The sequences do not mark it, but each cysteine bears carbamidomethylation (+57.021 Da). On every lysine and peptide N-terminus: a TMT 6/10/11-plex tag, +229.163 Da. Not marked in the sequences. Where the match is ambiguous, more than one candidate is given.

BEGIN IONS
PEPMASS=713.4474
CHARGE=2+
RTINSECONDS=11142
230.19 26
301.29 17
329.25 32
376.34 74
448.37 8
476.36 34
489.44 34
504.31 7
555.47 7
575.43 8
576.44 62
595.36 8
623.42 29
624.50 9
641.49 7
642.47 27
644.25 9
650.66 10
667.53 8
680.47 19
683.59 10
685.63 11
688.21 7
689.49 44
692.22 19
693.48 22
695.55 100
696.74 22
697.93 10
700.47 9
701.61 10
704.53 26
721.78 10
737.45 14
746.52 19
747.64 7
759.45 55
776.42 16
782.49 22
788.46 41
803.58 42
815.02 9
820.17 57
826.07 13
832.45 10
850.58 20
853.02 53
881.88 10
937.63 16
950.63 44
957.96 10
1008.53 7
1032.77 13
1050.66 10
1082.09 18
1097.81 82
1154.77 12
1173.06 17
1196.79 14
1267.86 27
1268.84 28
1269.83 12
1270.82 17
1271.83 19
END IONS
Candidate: VFFGGLSIK (confidence 99%)
Modifications: only the fixed ones; Theoretical neutral mass: 1424.8797 Da; Explained intensity: 45%; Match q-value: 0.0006; Precursor neutral mass: 1424.880 Da; Termini: one end was not made by the enzyme
Peak annotations: 301.29 a1 | 329.25 b1 | 376.34 y1 | 448.37 a2 | 476.36 b2 | 489.44 y2 | 576.44 y3 | 595.36 a3 | 623.42 b3 | 624.50 b3 13C | 680.47 b4 | 689.49 y4 | 704.53 precursor-H2O²⁺ | 737.45 b5 | 746.52 y5 | 747.64 y5 13C | 803.58 y6 | 832.45 b6-H2O | 850.58 b6 | 937.63 b7 | 950.63 y7 | 1050.66 b8 | 1097.81 y8

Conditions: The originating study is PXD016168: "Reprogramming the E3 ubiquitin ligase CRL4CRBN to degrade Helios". Sample from Homo sapiens. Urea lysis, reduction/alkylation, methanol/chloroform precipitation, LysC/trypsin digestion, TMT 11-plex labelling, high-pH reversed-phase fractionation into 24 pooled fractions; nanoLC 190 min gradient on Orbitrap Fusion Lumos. Sample conditions: run type: fraction series; strain: Jurkat; material: cells; health: T-cell acute lymphoblastic leukemia cell line; time: 4 hours; tmt channels: vehicle (DMSO) x3, ALV1 1 µM, ALV2 1 µM; fraction: 8. The sample was digested using trypsin. Peptides were fragmented with CID and the spectra were recorded on Orbitrap Fusion Lumos. MS2 resolution: low (0.5 m/z tolerance).